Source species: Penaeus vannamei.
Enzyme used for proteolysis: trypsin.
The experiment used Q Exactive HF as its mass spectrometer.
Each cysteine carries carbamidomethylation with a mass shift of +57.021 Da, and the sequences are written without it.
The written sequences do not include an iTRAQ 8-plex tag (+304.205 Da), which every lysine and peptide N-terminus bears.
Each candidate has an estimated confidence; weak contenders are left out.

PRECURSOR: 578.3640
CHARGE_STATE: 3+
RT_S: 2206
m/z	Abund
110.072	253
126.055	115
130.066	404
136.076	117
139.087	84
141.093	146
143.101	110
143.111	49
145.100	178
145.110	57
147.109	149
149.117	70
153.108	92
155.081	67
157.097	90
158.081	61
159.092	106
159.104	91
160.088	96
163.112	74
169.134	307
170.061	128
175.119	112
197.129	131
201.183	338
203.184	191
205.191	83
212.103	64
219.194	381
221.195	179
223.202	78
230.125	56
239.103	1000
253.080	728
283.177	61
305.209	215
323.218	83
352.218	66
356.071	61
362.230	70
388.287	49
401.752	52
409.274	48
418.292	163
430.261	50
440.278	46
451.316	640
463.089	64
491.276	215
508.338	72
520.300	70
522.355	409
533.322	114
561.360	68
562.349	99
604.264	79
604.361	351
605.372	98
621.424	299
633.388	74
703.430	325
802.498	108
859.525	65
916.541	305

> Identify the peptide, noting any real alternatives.
* GEIVVGGPVVAK 99%

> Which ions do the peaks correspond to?
  451.316 y1
  522.355 y2
  621.424 y3
  409.274 y5^2+
  362.230 b1
  491.276 b2
  604.361 b3
  703.430 b4
  802.498 b5
  859.525 b6
  916.541 b7
  212.103 GGP internal

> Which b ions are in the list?
b1, b2, b3, b4, b5, b6 and b7.

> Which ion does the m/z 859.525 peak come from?
The peak at m/z 859.525 comes from b6, that is, the first 6 residues (GEIVVG), charge 1+.